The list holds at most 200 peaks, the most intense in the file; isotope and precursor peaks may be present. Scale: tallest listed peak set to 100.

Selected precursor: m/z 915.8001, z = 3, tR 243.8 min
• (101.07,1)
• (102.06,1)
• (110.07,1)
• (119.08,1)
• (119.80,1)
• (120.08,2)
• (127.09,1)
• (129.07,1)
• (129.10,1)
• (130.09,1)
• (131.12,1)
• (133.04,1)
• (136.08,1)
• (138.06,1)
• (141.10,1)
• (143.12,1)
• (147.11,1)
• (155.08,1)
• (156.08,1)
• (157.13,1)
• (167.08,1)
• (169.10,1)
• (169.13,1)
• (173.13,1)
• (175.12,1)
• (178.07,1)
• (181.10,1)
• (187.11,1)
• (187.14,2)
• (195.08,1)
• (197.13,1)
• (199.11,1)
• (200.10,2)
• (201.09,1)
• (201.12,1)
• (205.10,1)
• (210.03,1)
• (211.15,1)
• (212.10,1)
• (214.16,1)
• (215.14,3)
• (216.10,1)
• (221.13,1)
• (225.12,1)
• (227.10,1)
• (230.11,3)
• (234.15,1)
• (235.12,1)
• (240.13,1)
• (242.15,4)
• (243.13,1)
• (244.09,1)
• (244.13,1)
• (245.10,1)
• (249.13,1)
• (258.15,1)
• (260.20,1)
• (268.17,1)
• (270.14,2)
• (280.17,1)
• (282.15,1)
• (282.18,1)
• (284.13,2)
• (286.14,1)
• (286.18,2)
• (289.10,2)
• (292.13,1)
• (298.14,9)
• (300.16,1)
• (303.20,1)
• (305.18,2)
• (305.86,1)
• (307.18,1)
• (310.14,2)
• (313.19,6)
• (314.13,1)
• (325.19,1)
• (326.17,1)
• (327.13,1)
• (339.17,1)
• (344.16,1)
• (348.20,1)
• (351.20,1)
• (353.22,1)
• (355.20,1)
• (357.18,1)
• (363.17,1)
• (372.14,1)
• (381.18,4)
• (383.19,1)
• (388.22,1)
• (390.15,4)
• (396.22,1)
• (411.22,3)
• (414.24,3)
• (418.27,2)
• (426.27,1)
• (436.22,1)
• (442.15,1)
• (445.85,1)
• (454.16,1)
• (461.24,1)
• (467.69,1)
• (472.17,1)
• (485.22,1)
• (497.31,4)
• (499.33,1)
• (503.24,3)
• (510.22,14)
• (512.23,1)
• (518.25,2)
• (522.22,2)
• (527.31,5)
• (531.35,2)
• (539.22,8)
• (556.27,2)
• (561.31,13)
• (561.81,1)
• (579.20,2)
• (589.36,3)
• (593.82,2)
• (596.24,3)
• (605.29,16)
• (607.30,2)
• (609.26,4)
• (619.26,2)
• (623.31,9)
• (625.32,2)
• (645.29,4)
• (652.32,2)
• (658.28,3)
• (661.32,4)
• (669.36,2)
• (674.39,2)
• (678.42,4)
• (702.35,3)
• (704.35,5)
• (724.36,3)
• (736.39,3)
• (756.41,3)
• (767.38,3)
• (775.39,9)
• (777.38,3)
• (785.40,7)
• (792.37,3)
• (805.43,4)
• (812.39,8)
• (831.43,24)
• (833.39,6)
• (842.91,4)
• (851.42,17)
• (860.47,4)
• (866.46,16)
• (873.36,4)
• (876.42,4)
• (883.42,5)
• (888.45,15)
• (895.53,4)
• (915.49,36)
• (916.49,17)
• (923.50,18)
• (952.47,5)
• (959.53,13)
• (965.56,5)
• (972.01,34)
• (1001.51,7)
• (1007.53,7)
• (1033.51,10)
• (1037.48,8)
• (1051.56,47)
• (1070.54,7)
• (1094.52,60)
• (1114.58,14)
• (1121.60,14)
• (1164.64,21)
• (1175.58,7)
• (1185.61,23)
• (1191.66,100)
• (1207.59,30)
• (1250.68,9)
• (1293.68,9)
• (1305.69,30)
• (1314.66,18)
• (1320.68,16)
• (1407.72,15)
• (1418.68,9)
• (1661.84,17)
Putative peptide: TQC(+57.02)QTLAPIAPHIC(+57.02)EHIWSEILK (0.98)
Modified residues: carbamidomethylation on C3 and carbamidomethylation on C14
Molecular formula: C122H193N33O35S2
Calculated monoisotopic mass: 2744.3778 Da
Bonds covered: 14 of 22
Neutral mass: 2744.378 Da
What each peak is: [(972.01, "y16++"), (831.43, "y13++"), (923.50, "y15++"), (1314.66, "y10+"), (1661.84, "y13+"), (1114.58, "y19++"), (1007.53, "y17++"), (390.15, "b3+"), (230.11, "b2+"), (589.36, "y5+"), (619.26, "b5+"), (286.18, "y5-H2O++"), (187.14, "y3++"), (147.11, "y1+"), (129.10, "y1-H2O+"), (372.14, "b3-H2O+"), (388.22, "y6++"), (260.20, "y2+"), (212.10, "b2-H2O+"), (110.07, "Imm-H"), (130.09, "y1-NH3+"), (101.07, "Imm-Q"), (133.04, "Imm-C(cam)"), (102.06, "Imm-E")]
Probably mixed in: TLAQLNPESSLFIIASK (2+, m/z 916.51): b2+ 215.14, y2+ 234.15, y3+ 305.18, b4+ 414.24, y4+ 418.27, y5+ 531.35, y6+ 678.42, y9+ 965.56, y11+ 1191.66

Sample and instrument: Organisms in this study: Homo sapiens and Toxoplasma gondii RH. Enzyme used for proteolysis: trypsin. Instrument: Q Exactive HF.